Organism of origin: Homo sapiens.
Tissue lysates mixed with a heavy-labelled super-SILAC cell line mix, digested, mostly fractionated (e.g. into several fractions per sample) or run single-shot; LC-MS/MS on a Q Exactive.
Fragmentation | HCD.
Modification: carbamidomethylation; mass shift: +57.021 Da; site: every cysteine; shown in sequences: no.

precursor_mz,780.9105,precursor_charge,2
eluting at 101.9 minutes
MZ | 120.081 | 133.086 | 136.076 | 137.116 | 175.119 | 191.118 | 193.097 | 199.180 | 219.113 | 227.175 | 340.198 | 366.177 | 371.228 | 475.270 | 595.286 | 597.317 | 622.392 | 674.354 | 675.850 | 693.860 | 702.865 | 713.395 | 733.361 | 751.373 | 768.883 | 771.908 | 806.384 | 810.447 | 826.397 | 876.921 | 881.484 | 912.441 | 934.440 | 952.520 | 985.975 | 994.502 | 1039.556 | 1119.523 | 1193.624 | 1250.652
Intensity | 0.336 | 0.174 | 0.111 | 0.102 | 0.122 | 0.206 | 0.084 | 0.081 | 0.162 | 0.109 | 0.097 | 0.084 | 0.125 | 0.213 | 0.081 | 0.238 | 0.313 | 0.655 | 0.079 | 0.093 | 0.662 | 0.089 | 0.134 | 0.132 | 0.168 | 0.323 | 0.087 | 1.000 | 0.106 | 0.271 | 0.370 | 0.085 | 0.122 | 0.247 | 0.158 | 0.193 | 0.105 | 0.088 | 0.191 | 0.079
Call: GVGPGPGSAAPPGLEAAR
Conf.: secure
Mass error: +0.5 ppm
Explained intensity: 55%
Precursor neutral mass: 1559.806 Da
Fragment matches:
175.119	y1
597.317	y13++
674.354	y15++
693.860	y16-H2O++
702.865	y16++
713.395	y7
733.361	b10-H2O
751.373	b10
771.908	parent-H2O++
810.447	y8
881.484	y9
952.520	y10
1039.556	y11
1193.624	y13
1250.652	y14